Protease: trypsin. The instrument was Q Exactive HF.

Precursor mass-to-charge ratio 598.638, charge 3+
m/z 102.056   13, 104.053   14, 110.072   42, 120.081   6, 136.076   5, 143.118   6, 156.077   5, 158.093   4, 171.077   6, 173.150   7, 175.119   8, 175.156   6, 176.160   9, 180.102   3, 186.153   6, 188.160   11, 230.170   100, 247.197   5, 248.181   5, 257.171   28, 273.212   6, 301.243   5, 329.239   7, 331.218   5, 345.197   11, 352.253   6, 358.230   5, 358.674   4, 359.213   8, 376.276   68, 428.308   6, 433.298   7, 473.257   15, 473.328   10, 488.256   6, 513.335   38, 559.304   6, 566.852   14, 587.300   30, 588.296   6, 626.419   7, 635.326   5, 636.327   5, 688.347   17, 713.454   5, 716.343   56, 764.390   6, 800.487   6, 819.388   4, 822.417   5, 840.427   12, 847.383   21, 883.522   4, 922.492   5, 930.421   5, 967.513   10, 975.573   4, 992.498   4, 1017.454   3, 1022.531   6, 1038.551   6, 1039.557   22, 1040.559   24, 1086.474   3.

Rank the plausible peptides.
[+229.1629]-DQNEMM[+15.9949]SSLHK[+229.1629] (confidence 0.98)

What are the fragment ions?
376.276 [y1+], 513.335 [y2+], 257.171 [y2++], 626.419 [y3+], 713.454 [y4+], 800.487 [y5+], 345.197 [b1+], 473.257 [b2+], 587.300 [b3+], 716.343 [b4+], 847.383 [b5+], 883.522 [y6-CH4SO+], 930.421 [b6-CH4SO+], 1017.454 [b7-CH4SO+], 559.304 [a3+], 688.347 [a4+], 819.388 [a5+], 102.056 [imm(E)], 104.053 [imm(M)], 110.072 [imm(H)], 230.170 [whole tag]

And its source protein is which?
Dystrophin (Dmd, P11531), residues 594 to 604.